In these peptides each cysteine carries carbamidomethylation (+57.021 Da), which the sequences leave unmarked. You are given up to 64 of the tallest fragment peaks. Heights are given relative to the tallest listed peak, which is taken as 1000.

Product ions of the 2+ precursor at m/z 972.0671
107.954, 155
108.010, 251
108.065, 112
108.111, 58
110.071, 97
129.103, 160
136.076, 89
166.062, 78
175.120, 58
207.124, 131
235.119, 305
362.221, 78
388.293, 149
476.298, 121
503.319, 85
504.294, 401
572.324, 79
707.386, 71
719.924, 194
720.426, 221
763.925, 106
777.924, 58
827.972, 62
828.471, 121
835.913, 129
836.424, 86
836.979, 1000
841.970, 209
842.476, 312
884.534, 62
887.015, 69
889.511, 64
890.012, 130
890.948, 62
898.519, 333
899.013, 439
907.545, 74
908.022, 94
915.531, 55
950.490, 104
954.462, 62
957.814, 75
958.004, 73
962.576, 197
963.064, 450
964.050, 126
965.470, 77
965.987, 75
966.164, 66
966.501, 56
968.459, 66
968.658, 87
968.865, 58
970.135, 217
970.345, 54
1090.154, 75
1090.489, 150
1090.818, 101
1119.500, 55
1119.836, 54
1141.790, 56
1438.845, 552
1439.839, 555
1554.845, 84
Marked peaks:
388.293  y3+ +KIK
503.319  y4+ +D
1438.845  y12+
719.924  y12++
836.979  y14++ +PH
504.294  b5+
1554.845  b14+
777.924  b14++
841.970  b15++ +K
898.519  b16++ +I
129.103  y1-H2O+
827.972  y14-H2O++
828.471  y14-NH3++
889.511  b16-H2O++
890.012  b16-NH3++
476.298  a5+
963.064  precursor-NH3++
207.124  internal PH-CO
235.119  internal PH
110.071  H immonium
720.426  y12++ isotope
842.476  b15++ isotope
899.013  b16++ isotope
1439.839  y12+ isotope
Potential peptides:
#1 LGVPHPLQQNLNKDKIK with an M+1 precursor [0.85]
#2 other [0.15]
PTMs: none; Elemental formula: C87H148N26O24; Calculated mass: 1941.1160 Da; Bonds covered: 6 of 16; Neutral mass: 1942.120 Da (M+1 peak); Residues whose order the peaks leave open: L1-V3, P4-H5, P6-K13

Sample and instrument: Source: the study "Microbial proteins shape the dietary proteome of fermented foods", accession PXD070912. Bead-beating lysis in 5% SDS, S-Trap digestion with trypsin, 1 µg peptides on 75 cm PepMap C18 nanoLC, 140 min gradient, Orbitrap Exploris 480 DDA top-15. Sample conditions: material: tempeh; extract: SDS lysate, S-Trap tryptic peptides. The peptides result from digestion with trypsin. Fragmentation: HCD; instrument: Orbitrap Exploris 480.